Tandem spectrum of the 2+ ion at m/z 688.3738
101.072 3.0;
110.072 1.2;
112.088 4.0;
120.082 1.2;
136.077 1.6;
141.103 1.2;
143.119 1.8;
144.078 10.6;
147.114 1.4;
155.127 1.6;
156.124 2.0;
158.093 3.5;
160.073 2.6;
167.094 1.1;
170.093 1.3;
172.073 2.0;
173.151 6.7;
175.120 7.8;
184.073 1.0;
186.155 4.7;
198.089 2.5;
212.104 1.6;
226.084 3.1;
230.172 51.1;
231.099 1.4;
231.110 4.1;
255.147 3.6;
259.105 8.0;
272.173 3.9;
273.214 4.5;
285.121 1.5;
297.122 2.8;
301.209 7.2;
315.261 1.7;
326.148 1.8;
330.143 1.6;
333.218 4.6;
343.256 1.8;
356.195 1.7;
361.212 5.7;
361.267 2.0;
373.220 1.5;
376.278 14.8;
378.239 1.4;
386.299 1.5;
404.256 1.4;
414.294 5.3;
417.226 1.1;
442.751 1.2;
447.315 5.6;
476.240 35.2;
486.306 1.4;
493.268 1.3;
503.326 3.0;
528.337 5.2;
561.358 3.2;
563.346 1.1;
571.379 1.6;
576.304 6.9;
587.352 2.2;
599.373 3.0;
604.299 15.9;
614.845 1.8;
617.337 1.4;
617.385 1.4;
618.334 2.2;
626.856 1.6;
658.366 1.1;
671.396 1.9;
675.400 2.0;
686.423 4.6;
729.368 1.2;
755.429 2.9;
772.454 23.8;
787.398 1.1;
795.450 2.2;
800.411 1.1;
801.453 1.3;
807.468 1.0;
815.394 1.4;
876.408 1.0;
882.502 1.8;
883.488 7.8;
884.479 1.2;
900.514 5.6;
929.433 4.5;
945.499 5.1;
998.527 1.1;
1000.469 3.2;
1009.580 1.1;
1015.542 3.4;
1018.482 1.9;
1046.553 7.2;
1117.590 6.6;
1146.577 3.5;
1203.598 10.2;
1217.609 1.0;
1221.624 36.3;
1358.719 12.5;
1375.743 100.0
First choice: [TMT6plex]-MDQPNNAK[TMT6plex] (very high, 99%)
Modified residues: a TMT 6/10/11-plex tag on the N-terminus and a TMT 6/10/11-plex tag on K8
Chemical formula: C52[13C]8H100N14[15N]2O18S
Share of listed intensity explained: 54%
Bonds covered: 7 of 7
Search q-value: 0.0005
Precursor neutral mass: 1374.733 Da
Order taken from the database: none
Labelled peaks:
y1 376.278
y2 447.315
y3 561.358
y4 675.400
y5 772.454
y6 900.514
y7 1015.542
b1 361.212
b2 476.240
b3 604.299
b5 815.394
b6 929.433
b7 1000.469
y5-NH3 755.429
y6-NH3 883.488
a1 333.218
a3 576.304
a5 787.398
parent 1375.743
PNN internal 326.148
immonium Q 101.072
tag ion 230.172

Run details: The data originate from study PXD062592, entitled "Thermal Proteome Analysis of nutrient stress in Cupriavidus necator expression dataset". organism=Cupriavidus necator H16. Experimental condition: strain: H16; material: cells. For digestion, trypsin was used. MS used: Q Exactive. The peak lists were processed by MaxQuant, which moves fragments of known charge to their 1+ m/z.